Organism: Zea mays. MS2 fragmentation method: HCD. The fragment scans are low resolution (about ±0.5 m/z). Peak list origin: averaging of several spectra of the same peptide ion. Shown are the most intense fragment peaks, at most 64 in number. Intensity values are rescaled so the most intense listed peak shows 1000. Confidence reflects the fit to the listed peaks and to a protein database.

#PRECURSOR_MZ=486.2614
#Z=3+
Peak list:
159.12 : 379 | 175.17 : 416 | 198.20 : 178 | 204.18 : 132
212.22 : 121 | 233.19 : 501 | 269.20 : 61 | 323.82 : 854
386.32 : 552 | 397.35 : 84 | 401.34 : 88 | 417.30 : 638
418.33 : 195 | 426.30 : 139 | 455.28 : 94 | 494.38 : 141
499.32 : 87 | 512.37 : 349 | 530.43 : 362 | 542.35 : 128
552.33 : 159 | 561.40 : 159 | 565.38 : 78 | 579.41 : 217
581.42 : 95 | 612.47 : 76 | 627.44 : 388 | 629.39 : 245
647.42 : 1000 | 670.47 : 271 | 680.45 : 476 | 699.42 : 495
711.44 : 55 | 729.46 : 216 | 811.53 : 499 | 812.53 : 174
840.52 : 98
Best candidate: KPQASWIPYNPR
Est. probability: 90%
Competing matches: none close
Modifications: none
Bonds covered: 5 of 11
Residues the ladder does not order: K1-Q3, A4-S5, W6-I7, P8-Y9, N10-P11
Fragment ions: 159.12: Imm-W, 175.17: y1, 198.20: a2, 323.82: y5^2, 386.32: y3, 397.35: b7-H2O^2 or a4, 494.38: b5-H2O, 512.37: b5, 552.33: y9^2, 629.39: y5-NH3, 811.53: b7, 812.53: b7 iso1